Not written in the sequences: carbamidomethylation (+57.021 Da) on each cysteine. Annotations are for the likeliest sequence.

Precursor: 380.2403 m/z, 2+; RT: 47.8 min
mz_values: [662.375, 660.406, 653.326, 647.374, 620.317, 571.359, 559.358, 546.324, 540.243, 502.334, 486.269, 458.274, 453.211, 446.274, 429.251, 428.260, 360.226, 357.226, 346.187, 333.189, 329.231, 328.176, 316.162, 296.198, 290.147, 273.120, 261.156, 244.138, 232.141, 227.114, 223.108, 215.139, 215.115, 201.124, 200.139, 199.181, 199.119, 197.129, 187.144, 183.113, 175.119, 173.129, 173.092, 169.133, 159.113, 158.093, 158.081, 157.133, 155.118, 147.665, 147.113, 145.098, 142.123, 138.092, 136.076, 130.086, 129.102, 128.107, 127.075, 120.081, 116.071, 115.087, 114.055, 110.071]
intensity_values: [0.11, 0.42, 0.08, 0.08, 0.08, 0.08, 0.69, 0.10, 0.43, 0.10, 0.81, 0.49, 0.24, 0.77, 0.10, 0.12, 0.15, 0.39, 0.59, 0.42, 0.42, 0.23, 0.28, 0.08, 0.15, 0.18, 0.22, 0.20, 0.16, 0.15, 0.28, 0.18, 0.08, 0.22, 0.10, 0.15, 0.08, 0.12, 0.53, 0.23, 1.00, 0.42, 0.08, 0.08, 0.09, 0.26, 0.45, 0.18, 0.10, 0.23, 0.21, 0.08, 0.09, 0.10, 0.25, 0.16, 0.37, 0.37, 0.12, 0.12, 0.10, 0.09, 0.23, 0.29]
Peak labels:
ion	m/z
y1-NH3	158.093
a2	173.129
y1	175.119
b2-H2O	183.113
b2	201.124
y2-NH3	215.115
y2	232.141
b3-H2O	296.198
y3-NH3	316.162
y3	333.189
y4-H2O	428.260
y4-NH3	429.251
y4	446.274
y5	559.358
y6	660.406
Peptide matches:
* VTILTGR, high, 99%
Mods: none; Formula: C33H62N10O10; Calculated monoisotopic mass: 758.4650 Da; Precursor mass error: +1.3 ppm; Explained intensity: 33%; Backbone bonds with an ion: 6 of 6; Source protein: ESX-1 secretion system protein EccD1 (eccD1, P9WNQ7); Location: 25-31
Likely interfering peptide: RSLELSYDR [z=3] - y2 290.147, b3 357.226, y3 453.211, b4 486.269, y4 540.243, y5 653.326

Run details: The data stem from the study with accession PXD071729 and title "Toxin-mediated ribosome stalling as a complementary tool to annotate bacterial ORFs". Taxonomy: Mycobacterium tuberculosis H37Rv. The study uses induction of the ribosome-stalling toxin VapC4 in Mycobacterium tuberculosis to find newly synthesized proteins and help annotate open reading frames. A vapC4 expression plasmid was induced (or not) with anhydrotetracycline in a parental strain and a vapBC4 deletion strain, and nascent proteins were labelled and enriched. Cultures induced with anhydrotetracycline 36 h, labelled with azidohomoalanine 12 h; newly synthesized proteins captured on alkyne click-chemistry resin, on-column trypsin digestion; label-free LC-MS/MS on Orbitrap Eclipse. The enzyme used for digestion was trypsin. The instrument was Orbitrap Eclipse.